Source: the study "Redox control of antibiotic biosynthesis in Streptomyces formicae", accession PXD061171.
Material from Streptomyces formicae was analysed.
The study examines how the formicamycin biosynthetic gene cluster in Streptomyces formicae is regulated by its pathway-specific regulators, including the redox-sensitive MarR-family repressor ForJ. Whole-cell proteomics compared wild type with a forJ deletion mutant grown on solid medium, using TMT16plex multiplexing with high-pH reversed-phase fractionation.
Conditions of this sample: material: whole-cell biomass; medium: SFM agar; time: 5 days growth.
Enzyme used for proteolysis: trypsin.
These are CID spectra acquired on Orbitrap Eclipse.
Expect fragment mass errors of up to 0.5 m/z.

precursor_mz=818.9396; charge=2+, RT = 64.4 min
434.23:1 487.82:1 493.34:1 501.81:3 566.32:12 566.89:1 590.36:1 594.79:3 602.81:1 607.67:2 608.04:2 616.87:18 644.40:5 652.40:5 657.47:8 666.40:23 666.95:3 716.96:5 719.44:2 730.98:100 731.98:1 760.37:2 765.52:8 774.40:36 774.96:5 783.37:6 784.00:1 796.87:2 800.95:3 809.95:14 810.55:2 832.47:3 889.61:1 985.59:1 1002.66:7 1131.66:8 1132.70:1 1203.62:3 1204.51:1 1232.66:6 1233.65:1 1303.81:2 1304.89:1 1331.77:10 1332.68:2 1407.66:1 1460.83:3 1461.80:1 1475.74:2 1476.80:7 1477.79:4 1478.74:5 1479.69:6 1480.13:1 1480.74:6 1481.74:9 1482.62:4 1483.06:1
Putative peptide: (+304.21)-ERELGIETVESA (99%)
Modifications: a TMTpro tag on the N-terminus; Precursor mass error: +0.4 ppm; Explained intensity: 68%; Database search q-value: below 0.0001; Observed mass: 1635.865 Da; Order not fixed by the main ion series: R2-E3, G5-I6
Annotated peaks: b6^2 (501.81), b7^2 (566.32), b8^2 (616.87), b9^2 (666.40), b3 (719.44), b10^2 (730.98), b11^2 (774.40), precursor-H2O^2 (809.95), b4 (832.47), b6 (1002.66), b7 (1131.66), b7 M+1 (1132.70), y11 (1203.62), y11 M+1 (1204.51), b8 (1232.66), b8 M+1 (1233.65), a9 (1303.81), b9 (1331.77), b9 M+1 (1332.68), b10 (1460.83), b10 M+1 (1461.80)